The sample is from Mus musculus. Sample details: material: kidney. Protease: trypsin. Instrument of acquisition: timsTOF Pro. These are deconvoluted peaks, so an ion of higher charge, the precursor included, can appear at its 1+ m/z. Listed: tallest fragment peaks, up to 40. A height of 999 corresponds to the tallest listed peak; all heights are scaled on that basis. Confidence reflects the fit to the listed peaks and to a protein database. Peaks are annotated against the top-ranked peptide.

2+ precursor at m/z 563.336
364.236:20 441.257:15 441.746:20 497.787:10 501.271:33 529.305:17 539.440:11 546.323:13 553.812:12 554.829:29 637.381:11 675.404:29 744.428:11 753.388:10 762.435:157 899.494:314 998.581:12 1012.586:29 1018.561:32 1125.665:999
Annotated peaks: 364.236 b3, 497.787 y8-H2O++, 554.829 precursor-NH3++, 675.404 y5, 744.428 y6-H2O, 762.435 y6, 899.494 y7, 1012.586 y8, 1125.665 precursor
Putative peptide: IIHSSVQK(hib)K
Reliability: 0.75
Also possible: IIHSSVQKK(hib) (0.05)
The doubt is over which residue is modified.
Precursor neutral mass: 1124.657 Da